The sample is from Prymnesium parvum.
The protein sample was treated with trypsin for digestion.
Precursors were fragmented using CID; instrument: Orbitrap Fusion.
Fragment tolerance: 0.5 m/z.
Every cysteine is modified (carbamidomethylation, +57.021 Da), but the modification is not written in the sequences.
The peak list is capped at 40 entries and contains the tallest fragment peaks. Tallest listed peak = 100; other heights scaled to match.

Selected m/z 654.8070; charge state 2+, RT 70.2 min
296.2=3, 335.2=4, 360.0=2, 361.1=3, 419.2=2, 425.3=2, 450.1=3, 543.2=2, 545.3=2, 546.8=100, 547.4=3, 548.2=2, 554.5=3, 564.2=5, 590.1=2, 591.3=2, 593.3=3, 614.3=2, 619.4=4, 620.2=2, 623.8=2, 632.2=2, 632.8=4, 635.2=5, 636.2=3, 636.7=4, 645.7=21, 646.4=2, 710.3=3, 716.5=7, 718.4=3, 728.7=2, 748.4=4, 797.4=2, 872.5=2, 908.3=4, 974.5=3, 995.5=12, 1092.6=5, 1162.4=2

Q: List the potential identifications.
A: DTPPTSGVEFMK
How sure: 99%
Alternatives: none

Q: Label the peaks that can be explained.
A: {"b3-H2O": 296.2, "y3": 425.3, "y10²⁺": 546.8, "y4": 554.5, "y5-H2O": 635.2, "y5-H2O 13C": 636.2, "prec-H2O²⁺": 645.7, "y6": 710.3, "y9": 995.5, "y10": 1092.6}

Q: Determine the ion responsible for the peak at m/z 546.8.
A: Ion: y10²⁺. m/z: 546.8. Corresponds to the last 10 residues (PPTSGVEFMK), charge 2+.

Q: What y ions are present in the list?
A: y3, y4, y6, y9 and y10.